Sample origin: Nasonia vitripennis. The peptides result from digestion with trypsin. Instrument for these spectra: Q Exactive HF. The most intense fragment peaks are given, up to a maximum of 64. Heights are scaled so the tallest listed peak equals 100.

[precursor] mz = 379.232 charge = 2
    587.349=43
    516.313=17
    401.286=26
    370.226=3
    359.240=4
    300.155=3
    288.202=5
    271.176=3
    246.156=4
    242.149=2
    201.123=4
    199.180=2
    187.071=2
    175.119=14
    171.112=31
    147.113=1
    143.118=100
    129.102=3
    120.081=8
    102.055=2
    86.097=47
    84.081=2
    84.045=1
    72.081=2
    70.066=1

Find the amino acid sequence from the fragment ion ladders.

Precursor record: m/z 379.232 | charge 2+ | neutral mass 756.449 Da.

In the y series, reading runs from the C-terminus and begins at water plus a proton (19.018):
y1 175.119: +156.101 = R
y2 288.202: +113.083 = L/I
y3 401.286: +113.084 = L/I
y4 516.313: +115.027 = D
y5 587.349: +71.036 = A
Last y ion to MH+: 170.11 = perhaps A + V, or G + L/I (order unknown)

b ladder as read from the N-terminus, with a proton (1.007) as the base:
b2 171.112: +170.105 = perhaps A + V, or G + L/I (order unknown)
b3 242.149: +71.037 = A

That gives [170.105 Da]ADLLR; these steps do not settle the rest. L is written for L/I.

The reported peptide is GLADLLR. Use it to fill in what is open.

170.105 = GL (calculated 170.106)
Calculated mass 756.449 Da; observed 756.449 Da.

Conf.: 99%
Fragment assignments: [(86.097, "imm(L/I)"), (143.118, "a2"), (171.112, "b2"), (175.119, "y1"), (187.071, "internal-AD"), (242.149, "b3"), (271.176, "y2-NH3"), (288.202, "y2"), (300.155, "internal-LAD"), (370.226, "precursor-H2O 2+"), (401.286, "y3"), (516.313, "y4"), (587.349, "y5")]